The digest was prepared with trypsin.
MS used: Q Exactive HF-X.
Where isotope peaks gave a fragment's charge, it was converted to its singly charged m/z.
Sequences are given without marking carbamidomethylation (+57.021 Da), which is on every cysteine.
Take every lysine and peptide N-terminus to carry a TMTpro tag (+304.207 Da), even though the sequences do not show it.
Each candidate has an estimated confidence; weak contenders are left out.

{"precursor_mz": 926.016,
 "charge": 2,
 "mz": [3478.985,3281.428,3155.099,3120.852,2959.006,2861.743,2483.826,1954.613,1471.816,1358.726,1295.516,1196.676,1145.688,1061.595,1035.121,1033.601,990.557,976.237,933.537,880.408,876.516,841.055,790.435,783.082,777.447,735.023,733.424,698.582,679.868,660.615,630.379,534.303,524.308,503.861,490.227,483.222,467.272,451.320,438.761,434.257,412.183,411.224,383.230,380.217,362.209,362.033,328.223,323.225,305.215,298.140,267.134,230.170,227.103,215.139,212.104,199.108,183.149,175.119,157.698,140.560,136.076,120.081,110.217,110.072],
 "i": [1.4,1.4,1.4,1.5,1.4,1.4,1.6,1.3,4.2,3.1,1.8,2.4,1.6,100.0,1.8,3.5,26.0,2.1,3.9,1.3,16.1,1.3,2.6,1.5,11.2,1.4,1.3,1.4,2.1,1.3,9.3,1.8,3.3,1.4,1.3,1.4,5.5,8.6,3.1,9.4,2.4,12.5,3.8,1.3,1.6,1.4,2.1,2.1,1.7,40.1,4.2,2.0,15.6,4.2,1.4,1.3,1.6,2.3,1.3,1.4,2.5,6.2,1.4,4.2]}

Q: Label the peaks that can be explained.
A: 1061.595 = b8, 298.140 = APE internal, 990.557 = b7, 876.516 = b5, 227.103 = PE internal, 411.224 = PEAL internal, 777.447 = b4, 434.257 = b1, 630.379 = b3, 120.081 = F immonium, 267.134 = y2, 1471.816 = b12, 215.139 = LT internal, 933.537 = b6, 1033.601 = a8, 524.308 = PEALL internal, 1358.726 = b11, 790.435 = y7, 328.223 = LLT internal, 305.215 = tag ion, 362.209 = y3-H2O, 199.108 = PE-CO internal, 380.217 = y3

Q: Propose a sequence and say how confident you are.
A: EPVFVGGAPEALLTF
Confidence: almost certain
Close rivals: none close